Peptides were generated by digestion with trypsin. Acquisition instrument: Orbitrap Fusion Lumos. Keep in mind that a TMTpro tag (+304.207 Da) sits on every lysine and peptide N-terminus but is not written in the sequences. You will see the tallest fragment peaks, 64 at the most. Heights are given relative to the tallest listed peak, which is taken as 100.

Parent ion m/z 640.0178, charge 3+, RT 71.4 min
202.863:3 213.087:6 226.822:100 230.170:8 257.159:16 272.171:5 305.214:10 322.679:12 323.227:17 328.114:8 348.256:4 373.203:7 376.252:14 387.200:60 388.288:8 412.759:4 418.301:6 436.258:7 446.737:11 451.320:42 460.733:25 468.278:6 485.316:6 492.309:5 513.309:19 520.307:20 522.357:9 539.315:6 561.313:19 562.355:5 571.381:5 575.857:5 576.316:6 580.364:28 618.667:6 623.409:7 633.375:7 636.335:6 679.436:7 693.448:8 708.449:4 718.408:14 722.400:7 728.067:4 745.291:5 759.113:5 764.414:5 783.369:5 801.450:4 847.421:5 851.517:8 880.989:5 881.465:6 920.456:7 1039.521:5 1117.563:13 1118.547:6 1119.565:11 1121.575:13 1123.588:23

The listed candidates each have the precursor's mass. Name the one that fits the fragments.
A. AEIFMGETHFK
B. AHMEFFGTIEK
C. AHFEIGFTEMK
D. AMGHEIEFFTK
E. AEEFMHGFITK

Best fit: B
Series b and y, matched ions: 2 for A, 11 for B, 4 for C, 2 for D and 2 for E.

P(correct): 99%
Peak identities: 387.200 [b4(2+)] | 451.320 [y1] | 580.364 [y2] | 460.733 [b5(2+)] | 513.309 [b2] | 257.159 [b2(2+)] | 376.252 [b1] | 322.679 [b3(2+)] | 305.214 [whole tag] | 693.448 [y3] | 851.517 [y5] | 920.456 [b5] | 485.316 [a2] | 562.355 [y2-H2O] | 348.256 [a1]